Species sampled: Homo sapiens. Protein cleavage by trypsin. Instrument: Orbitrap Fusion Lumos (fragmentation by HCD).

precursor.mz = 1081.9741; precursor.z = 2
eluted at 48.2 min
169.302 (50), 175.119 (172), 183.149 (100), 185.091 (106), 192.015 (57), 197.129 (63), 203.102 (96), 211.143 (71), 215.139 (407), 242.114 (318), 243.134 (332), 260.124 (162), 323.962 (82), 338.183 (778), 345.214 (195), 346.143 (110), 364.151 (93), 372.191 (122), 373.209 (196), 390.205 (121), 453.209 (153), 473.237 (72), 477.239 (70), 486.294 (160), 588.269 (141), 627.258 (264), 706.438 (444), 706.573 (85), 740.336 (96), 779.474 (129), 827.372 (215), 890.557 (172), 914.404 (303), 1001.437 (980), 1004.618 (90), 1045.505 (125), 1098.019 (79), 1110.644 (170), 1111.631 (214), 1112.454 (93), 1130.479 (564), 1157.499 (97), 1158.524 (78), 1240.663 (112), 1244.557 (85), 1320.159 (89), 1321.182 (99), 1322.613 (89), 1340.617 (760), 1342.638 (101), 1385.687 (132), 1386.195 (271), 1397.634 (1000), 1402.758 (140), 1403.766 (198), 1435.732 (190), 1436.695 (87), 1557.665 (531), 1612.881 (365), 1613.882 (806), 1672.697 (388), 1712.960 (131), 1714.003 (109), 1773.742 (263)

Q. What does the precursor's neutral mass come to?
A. The neutral mass is 2161.934 Da, from (m/z − 1.00728) × 2.

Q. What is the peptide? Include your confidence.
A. ELFTDC[Carbamidomethyl]GPLESSSLC[Propionamide]DYR
Reliability: 90%
Runners-up: nothing close

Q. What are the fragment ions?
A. 175.119: y1; 338.183: y2; 453.209: y3; 627.258: y4; 740.336: y5; 827.372: y6; 914.404: y7; 1001.437: y8; 1130.479: y9; 1340.617: y11; 1397.634: y12; 1557.665: y13; 1672.697: y14; 1773.742: y15; 243.134: b2; 390.205: b3; 1322.613: y11-H2O; 372.191: b3-H2O; 473.237: b4-H2O; 588.269: b5-H2O; 215.139: a2; 183.149: internal PL-CO; 211.143: internal PL; 346.143: internal FTD-H2O; 364.151: internal FTD